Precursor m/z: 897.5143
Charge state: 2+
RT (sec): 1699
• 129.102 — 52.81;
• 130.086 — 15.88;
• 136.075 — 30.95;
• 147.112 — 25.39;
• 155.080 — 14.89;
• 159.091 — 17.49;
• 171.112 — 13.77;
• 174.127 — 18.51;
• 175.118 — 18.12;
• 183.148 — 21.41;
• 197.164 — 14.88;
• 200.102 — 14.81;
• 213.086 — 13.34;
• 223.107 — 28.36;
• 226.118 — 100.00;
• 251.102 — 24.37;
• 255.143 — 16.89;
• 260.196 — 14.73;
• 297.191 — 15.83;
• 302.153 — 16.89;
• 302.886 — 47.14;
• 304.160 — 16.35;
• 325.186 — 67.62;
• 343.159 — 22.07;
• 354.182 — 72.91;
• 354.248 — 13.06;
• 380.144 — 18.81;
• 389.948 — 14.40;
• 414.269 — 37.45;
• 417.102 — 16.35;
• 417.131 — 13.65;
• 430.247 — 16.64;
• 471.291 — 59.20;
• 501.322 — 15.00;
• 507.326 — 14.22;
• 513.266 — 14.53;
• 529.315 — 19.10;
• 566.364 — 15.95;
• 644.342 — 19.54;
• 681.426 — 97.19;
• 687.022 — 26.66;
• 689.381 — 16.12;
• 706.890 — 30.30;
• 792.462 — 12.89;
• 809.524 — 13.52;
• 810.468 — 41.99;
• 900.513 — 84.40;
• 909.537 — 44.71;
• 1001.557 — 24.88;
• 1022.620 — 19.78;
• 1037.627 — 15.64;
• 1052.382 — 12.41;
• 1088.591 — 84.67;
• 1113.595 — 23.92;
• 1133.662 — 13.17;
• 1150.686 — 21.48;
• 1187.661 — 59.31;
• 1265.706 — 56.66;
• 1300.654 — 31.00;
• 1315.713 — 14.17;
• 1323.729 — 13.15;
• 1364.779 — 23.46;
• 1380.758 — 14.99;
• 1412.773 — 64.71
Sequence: KMGLVDQLVEPLGPGIK
ID confidence: 99%
Calculated mass: 1793.0121 Da | Intensity explained: 41% | Bond coverage: 11 of 16 | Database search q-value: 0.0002 | From protein: Trifunctional enzyme subunit alpha, mitochondrial (Hadha, Q8BMS1) | Residues: 214-230 | Protein's organism: Mus musculus | Observed mass: 1793.014 Da
Ion assignments:
129.102 → y1-H2O
130.086 → y1-NH3
147.112 → y1
260.196 → y2
302.153 → MGL internal
325.186 → LGPG internal
343.159 → VDQ internal
414.269 → y4
430.247 → b4
471.291 → y5
501.322 → a5
529.315 → b5
644.342 → b6
681.426 → y7
792.462 → y8-H2O
810.468 → y8
909.537 → y9
1022.620 → y10
1113.595 → b10
1133.662 → y11-NH3
1150.686 → y11
1265.706 → y12
1323.729 → b12
1364.779 → y13
1380.758 → b13

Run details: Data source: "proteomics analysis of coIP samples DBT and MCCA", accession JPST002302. The sample derives from Mus musculus. Co-immunoprecipitation proteomics from mouse hearts to examine interaction partners of BCKDH complex component DBT and of MCCA in wild type versus mitolnc-deficient mice. Specific antibody pull-downs are compared with IgG control pull-downs, with three biological replicates per group, each analysed as several runs. Sample details: genotype: wild type; treatment: anti-DBT antibody pull-down. Enzyme: trypsin. For these measurements the instrument was Q Exactive and fragmentation was done by HCD.